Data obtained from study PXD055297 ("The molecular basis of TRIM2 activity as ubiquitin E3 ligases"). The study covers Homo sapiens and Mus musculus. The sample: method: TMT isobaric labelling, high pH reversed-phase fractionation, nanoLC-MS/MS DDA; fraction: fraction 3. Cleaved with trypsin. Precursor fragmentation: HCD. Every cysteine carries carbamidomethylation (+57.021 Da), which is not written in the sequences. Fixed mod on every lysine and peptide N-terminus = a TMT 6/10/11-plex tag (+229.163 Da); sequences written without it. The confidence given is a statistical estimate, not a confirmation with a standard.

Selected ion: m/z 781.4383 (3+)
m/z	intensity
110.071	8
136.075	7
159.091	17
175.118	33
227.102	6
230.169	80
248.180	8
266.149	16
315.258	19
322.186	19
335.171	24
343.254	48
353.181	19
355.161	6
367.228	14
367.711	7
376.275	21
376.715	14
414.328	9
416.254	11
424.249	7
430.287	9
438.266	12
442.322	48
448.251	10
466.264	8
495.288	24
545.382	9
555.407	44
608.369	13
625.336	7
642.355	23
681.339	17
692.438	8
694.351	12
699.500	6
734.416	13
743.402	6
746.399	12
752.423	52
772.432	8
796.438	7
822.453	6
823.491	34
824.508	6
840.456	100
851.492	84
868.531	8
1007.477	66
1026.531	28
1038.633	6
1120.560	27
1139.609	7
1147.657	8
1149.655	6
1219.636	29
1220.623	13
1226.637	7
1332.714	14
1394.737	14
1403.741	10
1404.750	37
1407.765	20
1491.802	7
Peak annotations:
  175.118 y1 +R
  642.355 y5
  743.402 y6 +T
  840.456 y7 +P
  1026.531 y8 +W
  1139.609 y9 +L
  1226.637 y10 +S
  1394.737 y12 +PA
  1491.802 y13 +P
  746.399 y13^2
  367.228 b1 +H
  424.249 b2 +G
  495.288 b3 +A
  608.369 b4 +I
  752.423 b6 +SG
  376.715 b6^2
  851.492 b7 +V
  734.416 b6-H2O
  367.711 b6-H2O^2
  823.491 a7
  227.102 internal-PE
  266.149 internal-PPA
  353.181 internal-PPAS
  355.161 internal-PEQ
  466.264 internal-PPASL
  110.071 imm. H
  159.091 imm. W
  230.169 intact tag
Potential peptides:
#1 HGAISGVPPASLWPTPEQLR (prob. 90%)
Modified residues: only the fixed ones | Formula: C104[13C]4H169N28[15N]O29 | Calculated mass: 2341.2746 Da | Precursor error: +7.9 ppm | Explained intensity: 52% | Backbone bonds with an ion: 14 of 19 | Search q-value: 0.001 | Organism: Mus musculus | Measured neutral mass: 2341.293 Da